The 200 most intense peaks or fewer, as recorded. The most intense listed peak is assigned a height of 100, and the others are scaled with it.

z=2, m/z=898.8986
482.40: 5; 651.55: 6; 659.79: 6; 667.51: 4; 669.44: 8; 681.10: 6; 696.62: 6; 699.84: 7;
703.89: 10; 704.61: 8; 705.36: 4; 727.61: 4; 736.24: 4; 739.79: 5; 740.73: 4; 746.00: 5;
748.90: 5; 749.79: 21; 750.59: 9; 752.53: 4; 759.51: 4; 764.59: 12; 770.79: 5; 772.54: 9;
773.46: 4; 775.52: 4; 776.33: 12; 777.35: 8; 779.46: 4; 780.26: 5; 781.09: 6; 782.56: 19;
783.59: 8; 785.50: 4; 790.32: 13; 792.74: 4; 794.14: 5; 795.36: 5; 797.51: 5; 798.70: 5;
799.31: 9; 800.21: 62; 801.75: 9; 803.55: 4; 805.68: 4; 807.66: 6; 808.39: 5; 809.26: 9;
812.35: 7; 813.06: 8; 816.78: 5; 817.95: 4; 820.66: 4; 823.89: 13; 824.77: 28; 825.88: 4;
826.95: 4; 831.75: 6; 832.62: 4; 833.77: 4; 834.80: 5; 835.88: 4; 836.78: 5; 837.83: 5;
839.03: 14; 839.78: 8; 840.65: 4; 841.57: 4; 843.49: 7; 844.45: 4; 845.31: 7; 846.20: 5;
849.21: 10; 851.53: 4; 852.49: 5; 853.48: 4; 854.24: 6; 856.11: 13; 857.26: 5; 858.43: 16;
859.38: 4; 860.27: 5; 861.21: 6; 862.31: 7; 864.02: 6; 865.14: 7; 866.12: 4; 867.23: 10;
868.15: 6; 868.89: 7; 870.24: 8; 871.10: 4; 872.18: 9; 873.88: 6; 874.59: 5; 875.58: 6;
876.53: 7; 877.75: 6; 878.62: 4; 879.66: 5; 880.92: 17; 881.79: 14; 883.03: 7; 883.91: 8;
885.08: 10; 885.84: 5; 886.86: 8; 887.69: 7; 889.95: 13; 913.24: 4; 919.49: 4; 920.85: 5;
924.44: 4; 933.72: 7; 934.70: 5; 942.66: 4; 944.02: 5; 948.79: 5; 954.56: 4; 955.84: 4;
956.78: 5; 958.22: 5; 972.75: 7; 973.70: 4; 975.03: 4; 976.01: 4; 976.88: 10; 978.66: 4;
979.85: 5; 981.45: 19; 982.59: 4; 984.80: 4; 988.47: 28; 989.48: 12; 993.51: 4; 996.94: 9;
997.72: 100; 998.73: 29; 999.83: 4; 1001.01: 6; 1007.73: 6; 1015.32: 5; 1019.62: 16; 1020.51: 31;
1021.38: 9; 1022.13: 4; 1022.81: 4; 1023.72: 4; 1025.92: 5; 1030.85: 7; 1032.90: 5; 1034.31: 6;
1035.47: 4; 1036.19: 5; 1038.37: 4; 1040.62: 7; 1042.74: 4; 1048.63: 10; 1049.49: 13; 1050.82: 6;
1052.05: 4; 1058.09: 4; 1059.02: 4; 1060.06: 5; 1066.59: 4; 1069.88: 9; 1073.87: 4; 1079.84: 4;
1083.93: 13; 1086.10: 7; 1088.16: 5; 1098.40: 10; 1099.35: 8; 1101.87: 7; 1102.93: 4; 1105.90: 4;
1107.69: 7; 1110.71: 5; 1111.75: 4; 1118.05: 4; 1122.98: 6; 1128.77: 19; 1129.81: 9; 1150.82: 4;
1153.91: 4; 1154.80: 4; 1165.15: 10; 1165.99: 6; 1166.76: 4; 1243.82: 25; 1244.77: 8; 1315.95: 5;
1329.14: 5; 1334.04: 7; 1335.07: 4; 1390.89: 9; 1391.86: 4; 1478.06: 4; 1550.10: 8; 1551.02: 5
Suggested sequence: FATSFDMPGFDVTSM[Oxidation]K
Match probability: 0.90
Modified residues: oxidation on M15
Calculated monoisotopic mass: 1795.7797 Da
Mass error: +1.6 ppm
Cleavages seen: 8 of 15
Protein: Serine hydroxymethyltransferase (SELMODRAFT_270660, D8RA85)
Location: 453-468
Taxon: Selaginella moellendorffii
Stretches of unproven order: F1-A2, T3-S4, P8-G9, D11-V12, T13-K16
Peak labels:
997.72  y9
800.21  b7
998.73  y9 isotope
1243.82  y11
782.56  b7-H2O
1128.77  y10
790.32  y14^2+
889.95  prec-H2O^2+
1129.81  y10 isotope
1390.89  y12
772.54  a7
783.59  b7-H2O isotope
1244.77  y11 isotope
669.44  b6
696.62  y6
651.55  b6-H2O
482.40  y4
954.56  b9
1391.86  y12 isotope

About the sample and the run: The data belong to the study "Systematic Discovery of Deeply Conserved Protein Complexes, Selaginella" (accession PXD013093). In terms of species, the sample is from Selaginella moellendorffii. Sample conditions: run type: fraction series; material: green tissue; extract: native protein extract, size exclusion chromatography; fraction: SEC fraction 26. Protease used: trypsin. Analysis was carried out on Orbitrap Fusion Lumos. Fragment masses are of low resolution, good to about 0.5 m/z.